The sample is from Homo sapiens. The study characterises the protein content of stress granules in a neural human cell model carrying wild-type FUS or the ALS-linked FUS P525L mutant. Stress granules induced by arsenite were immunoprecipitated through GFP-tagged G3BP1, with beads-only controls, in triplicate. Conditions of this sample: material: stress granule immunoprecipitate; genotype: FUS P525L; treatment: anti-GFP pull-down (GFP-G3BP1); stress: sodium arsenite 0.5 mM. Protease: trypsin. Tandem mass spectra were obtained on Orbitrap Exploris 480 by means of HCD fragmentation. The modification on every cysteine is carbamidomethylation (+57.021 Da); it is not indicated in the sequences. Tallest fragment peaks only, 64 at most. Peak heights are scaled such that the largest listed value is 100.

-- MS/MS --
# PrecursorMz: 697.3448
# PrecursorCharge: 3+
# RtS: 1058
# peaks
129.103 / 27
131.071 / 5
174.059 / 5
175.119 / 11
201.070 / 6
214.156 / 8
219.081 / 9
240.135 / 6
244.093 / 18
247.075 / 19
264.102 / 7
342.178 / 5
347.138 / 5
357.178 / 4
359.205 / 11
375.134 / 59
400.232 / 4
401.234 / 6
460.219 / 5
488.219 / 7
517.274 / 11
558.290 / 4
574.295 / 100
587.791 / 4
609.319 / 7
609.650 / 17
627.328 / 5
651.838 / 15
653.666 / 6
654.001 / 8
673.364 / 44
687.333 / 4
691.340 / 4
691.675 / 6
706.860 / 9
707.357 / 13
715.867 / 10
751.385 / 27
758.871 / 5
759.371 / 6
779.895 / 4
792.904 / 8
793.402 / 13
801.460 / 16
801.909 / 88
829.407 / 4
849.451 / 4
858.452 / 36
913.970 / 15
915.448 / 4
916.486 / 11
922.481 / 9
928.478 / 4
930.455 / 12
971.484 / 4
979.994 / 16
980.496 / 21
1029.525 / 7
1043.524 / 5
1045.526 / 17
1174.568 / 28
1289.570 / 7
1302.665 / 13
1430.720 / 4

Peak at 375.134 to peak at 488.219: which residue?
Taking the difference yields 113.085, in agreement with leucine or isoleucine (L/I), residue mass 113.084.

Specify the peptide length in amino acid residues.
It has 19 residues.

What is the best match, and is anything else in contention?
MDQITAQKEEDKVGGTPSR [99%]

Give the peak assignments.
y1 (175.119); a2 (219.081); internal-DQ (244.093); b2 (247.075); y3-17 (342.178); a3 (347.138); internal-DQI (357.178); y3 (359.205); b3 (375.134); y8^2+ (401.234); b4 (488.219); y5 (517.274); y6 (574.295); y11^2+ (587.791); y12^2+ (651.838); y18^3+ (653.666); y18^3+ M+1 (654.001); y7 (673.364); parent-18^3+ (691.340); parent-17^3+ (691.675); y13-18^2+ (706.860); y13-17^2+ (707.357); y13^2+ (715.867); y14^2+ (751.385); b13^2+ (758.871); b13^2+ M+1 (759.371); y15-18^2+ (792.904); y15-17^2+ (793.402); y8 (801.460); y15^2+ (801.909); y16-18^2+ (849.451); y16^2+ (858.452); y17-17^2+ (913.970); y9 (916.486); y17^2+ (922.481); y18-17^2+ (971.484); y18^2+ (979.994); y18^2+ M+1 (980.496); y10 (1045.526); y11 (1174.568); b11 (1289.570); y12 (1302.665); y13 (1430.720)